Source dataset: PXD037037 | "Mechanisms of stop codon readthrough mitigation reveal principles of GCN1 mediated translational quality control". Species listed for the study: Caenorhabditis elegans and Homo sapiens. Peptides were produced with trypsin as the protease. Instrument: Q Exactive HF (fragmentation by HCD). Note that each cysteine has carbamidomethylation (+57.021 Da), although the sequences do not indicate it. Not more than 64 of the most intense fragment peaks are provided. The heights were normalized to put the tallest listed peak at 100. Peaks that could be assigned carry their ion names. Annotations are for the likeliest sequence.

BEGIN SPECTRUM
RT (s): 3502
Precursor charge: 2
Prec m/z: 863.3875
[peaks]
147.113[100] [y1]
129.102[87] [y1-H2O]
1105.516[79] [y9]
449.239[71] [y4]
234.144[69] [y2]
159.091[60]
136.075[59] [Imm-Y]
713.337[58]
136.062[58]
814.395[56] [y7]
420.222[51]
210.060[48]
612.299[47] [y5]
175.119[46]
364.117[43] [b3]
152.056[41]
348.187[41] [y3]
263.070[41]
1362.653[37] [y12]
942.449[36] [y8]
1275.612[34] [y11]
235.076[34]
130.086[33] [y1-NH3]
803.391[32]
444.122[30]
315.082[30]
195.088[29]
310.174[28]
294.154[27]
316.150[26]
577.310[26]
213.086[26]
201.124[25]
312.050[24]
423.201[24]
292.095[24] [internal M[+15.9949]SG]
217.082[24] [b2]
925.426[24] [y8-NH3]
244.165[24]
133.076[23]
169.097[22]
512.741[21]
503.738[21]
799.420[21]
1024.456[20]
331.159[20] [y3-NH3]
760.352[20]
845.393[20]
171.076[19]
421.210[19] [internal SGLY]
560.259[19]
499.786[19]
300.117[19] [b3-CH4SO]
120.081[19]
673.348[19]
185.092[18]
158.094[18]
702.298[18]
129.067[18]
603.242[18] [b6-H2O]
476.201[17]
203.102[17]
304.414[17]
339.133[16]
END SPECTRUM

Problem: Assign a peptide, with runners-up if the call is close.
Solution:
* TDM[+15.9949]SGLYQTTYTNSK: 0.99